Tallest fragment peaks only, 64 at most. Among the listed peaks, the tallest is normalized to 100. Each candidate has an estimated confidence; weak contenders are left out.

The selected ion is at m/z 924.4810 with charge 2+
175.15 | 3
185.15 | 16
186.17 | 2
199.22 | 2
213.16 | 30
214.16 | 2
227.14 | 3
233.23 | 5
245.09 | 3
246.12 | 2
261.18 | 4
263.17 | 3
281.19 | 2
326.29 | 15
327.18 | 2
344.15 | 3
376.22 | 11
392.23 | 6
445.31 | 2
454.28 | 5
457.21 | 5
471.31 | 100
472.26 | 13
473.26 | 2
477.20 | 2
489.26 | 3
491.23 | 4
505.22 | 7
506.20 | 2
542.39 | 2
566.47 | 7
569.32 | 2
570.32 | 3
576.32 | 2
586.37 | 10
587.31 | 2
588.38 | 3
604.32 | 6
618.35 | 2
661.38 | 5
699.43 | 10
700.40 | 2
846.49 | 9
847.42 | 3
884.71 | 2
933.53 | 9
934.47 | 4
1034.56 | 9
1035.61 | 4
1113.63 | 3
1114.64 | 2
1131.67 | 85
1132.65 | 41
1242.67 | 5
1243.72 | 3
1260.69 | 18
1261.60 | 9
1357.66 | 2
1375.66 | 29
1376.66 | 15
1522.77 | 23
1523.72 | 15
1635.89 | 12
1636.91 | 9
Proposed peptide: VILFDEPTSFLDPQAR 0.99
PTMs: none
Precursor error: +0.5 ppm
Explained intensity: 84%
Bond coverage: 11 of 15
Residues the ladder does not order: V1-I2, F10-L11, P13-A15
Peak annotations:
  175.15 y1
  471.31 y4
  586.37 y5
  846.49 y7
  933.53 y8
  1034.56 y9
  1131.67 y10
  566.47 y10(2+)
  1260.69 y11
  1375.66 y12
  1522.77 y13
  1635.89 y14
  213.16 b2
  326.29 b3
  588.38 b5
  454.28 y4-NH3
  569.32 y5-NH3
  1113.63 y10-H2O
  1242.67 y11-H2O
  1357.66 y12-H2O
  570.32 b5-H2O
  185.15 a2
  445.31 a4
  699.43 y6 or b6-H2O
  472.26 y4+i
  587.31 y5+i
  847.42 y7+i
  934.47 y8+i
  1035.61 y9+i
  1132.65 y10+i
  1261.60 y11+i
  1376.66 y12+i
  1523.72 y13+i
  1636.91 y14+i

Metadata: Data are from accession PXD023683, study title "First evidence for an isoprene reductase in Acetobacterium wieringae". Sample conditions: organism: enrichment culture (Acetobacterium wieringae and Comamonas sp.); material: cells; medium: H2/bicarbonate minimal medium; treatment: no isoprene; time: 10 days. Proteolytic enzyme: trypsin. The instrument in this experiment was Orbitrap Fusion Lumos; ions were fragmented by HCD. MS2 resolution: low (0.5 m/z tolerance).